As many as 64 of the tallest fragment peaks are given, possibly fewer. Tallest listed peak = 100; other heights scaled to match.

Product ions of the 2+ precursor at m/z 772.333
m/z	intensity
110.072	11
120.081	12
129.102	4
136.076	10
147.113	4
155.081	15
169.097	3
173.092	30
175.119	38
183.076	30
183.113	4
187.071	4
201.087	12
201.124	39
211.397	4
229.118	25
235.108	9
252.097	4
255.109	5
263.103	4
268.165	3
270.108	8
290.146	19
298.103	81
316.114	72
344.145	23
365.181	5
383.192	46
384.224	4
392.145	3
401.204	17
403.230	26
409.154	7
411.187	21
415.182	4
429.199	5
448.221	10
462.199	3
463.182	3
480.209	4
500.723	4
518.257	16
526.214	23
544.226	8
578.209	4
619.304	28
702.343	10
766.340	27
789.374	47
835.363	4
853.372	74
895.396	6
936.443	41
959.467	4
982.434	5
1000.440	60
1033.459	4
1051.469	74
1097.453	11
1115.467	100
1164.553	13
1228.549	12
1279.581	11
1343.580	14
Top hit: EADIDFSM(+15.99)TDIDR
Est. probability: 99%
Modifications: oxidation on M8 | Formula: C63H98N16O27S | Bonds covered: 11 of 12 | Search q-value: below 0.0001 | Protein: Dihydroxy-acid dehydratase (ilvD, Q0K4J3) | Species: Cupriavidus necator | Precursor neutral mass: 1542.651 Da | Order not fixed by the main ion series: E1-A2
Fragment matches: 1115.467 = y9; 298.103 = b3-H2O; 1051.469 = y9-CH4SO; 853.372 = y7; 316.114 = b3; 1000.440 = y8; 789.374 = y7-CH4SO; 936.443 = y8-CH4SO; 201.124 = internal-DI-CO; 175.119 = y1; 173.092 = a2; 183.076 = b2-H2O; 619.304 = y5; 766.340 = y6; 403.230 = y3; 229.118 = internal-DI; 344.145 = internal-DID; 526.214 = b5-H2O; 411.187 = b4-H2O; 290.146 = y2; 401.204 = a4; 518.257 = y4; 1343.580 = y11; 1164.553 = y10-CH4SO; 120.081 = F immonium; 1228.549 = y10; 201.087 = b2; 1097.453 = y9-H2O; 1279.581 = y11-CH4SO; 702.343 = y6-CH4SO; 235.108 = internal-FS; 544.226 = b5; 429.199 = b4; 982.434 = y8-H2O; 835.363 = y7-H2O; 263.103 = internal-DF; 187.071 = internal-AD; 500.723 = y8 2+; 415.182 = internal-ADID

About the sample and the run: Sample species: Cupriavidus necator H16. Experimental condition: strain: H16 (DSM 428); genome: GCA_000009285.2; material: whole cells; setting: chemostat steady state; medium: minimal medium, ammonium limitation (fructose carbon source); dilution rate: 0.20 per hour. Protease: trypsin. MS instrument: Q Exactive HF | fragmentation: HCD.